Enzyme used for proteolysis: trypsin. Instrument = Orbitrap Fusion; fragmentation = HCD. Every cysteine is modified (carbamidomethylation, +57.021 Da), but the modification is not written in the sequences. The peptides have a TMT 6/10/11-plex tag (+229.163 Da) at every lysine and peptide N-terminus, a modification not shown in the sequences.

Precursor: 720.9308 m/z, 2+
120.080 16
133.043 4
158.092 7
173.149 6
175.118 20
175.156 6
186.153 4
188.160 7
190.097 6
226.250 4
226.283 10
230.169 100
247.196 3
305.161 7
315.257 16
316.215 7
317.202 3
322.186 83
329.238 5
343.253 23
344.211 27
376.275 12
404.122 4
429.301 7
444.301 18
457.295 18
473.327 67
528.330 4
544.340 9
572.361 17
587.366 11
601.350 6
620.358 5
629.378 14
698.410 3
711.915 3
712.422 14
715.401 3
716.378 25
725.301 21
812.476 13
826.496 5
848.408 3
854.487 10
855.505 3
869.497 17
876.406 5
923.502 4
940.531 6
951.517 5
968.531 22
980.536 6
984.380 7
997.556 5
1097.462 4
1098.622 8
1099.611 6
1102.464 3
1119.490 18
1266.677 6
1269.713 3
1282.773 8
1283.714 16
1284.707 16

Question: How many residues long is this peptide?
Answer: Residue count: 9.

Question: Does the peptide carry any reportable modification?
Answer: No, none.

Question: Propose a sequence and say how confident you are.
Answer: LTQGPQNPK
Match probability: 99%
Lower-ranked matches: none

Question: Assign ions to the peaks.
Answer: 230.169 whole tag, 315.257 a1, 343.253 b1, 376.275 y1, 444.301 b2, 473.327 y2, 572.361 b3, 587.366 y3, 629.378 b4, 698.410 y4-17, 711.915 precursor-18^2, 712.422 precursor-17^2, 812.476 y5, 826.496 a6, 854.487 b6, 869.497 y6, 940.531 a7, 951.517 b7-17, 968.531 b7, 980.536 y7-17, 997.556 y7, 1098.622 y8

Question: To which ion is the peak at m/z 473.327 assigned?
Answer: The ion observed at m/z 473.327 is y2. It represents the last 2 residues (PK), charge 1+.

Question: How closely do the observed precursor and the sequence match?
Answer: Expected m/z 720.9324; deviation -2.2 ppm.